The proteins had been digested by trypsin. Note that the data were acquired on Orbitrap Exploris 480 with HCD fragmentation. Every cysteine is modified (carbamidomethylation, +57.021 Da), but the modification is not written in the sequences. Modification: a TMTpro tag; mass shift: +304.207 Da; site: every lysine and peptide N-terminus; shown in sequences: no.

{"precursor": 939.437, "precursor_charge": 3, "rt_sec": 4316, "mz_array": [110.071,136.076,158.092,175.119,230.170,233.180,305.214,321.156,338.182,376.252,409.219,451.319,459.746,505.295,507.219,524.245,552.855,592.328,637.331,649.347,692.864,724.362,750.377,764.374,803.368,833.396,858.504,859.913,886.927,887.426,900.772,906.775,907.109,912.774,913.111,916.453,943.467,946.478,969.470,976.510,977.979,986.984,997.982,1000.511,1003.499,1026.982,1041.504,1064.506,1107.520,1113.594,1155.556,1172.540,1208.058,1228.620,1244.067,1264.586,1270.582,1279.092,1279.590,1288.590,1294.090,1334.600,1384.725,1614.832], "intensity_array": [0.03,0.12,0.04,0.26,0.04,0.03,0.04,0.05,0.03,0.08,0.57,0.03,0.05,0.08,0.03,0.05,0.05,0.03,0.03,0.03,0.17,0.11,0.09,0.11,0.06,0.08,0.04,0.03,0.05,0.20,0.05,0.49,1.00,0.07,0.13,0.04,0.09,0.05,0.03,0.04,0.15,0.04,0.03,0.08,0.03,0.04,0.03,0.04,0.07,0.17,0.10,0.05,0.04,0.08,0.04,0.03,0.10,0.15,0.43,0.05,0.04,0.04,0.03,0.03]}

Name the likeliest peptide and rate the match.
AESGDS(ph)LGSEDRDLLYSIDAYR [almost certain]

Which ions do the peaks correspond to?
immonium Y	136.076
y1-NH3	158.092
y1	175.119
intact tag	305.214
y2-NH3	321.156
y2	338.182
b1	376.252
y3	409.219
b2	505.295
y4-NH3	507.219
y4	524.245
b3	592.328
y5	637.331
b4	649.347
y11++	692.864
y6	724.362
y12++	750.377
b5	764.374
b13-H3PO4++	803.368
b6-H3PO4	833.396
b14-H3PO4++	859.913
y15++	886.927
y7	887.426
precursor-H3PO4+++	906.775
precursor-H3PO4+++ 13C	907.109
b15-H3PO4++	916.453
y16++	943.467
b7-H3PO4	946.478
y17-H3PO4++	977.979
b16-H3PO4++	997.982
y8	1000.511
b8-H3PO4	1003.499
b17-H3PO4++	1041.504
y20-H3PO4++	1107.520
y9	1113.594
b19-H3PO4++	1155.556
y10	1228.620
b11-H3PO4	1334.600
y11	1384.725

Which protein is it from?
Anillin (ANLN, Q9NQW6), residues 656 to 677.

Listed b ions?
b1, b2, b3, b4 and b5.

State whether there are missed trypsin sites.
The sequence shows 1: after R12.

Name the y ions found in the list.
y1, y2, y3, y4, y5, y6, y7, y8, y9, y10, y11, y12, y15 and y16.